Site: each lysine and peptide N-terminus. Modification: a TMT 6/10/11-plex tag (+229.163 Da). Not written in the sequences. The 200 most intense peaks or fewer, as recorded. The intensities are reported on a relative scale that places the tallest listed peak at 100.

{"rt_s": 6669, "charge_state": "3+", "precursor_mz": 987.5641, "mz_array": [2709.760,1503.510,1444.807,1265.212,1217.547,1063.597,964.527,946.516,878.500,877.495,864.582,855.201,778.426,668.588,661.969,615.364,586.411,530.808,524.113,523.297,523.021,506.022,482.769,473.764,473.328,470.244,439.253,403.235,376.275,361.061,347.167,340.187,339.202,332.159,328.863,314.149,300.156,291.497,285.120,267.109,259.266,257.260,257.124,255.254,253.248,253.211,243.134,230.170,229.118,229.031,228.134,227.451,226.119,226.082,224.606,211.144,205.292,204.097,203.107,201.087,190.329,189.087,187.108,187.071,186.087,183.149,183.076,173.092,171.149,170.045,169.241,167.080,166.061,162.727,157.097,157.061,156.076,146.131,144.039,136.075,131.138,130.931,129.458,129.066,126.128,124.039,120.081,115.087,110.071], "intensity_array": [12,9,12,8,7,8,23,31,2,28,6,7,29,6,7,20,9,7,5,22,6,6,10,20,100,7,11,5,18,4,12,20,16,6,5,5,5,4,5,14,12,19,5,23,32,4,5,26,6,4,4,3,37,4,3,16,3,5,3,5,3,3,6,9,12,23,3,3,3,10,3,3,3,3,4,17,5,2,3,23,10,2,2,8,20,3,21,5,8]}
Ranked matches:
* AISNYVSVVEAEVMPQIMALLPK | high
Molecular formula: C129[13C]8H228N28[15N]2O37S2; Explained intensity: 38%; Bond coverage: 8 of 22; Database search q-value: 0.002; Protein match: Transportin mos14 (KIW84_041760, A0A9D4X963); Protein positions: 463-485; Organism: Pisum sativum; Order not shown by the fragments: A1-N4, V9-L20
Fragment ions: y1 376.275, y2 473.328, y3 586.411, b4 615.364, b5 778.426, b6 877.495, b7 964.527, b8 1063.597, b7-H2O 946.516, VEA internal 300.156, PQI internal 339.202, MPQI internal 470.244, imm. Y 136.075, tag ion 230.170, tag reporter 126.128, tag reporter 131.138, b6 iso1 878.500

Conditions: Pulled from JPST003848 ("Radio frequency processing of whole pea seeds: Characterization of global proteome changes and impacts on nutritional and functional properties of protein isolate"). Sample organism: Lathyrus oleraceus subsp. oleraceus. Experimental condition: material: seed protein isolate. The digest was prepared with trypsin. Mass spectrometer: Q Exactive.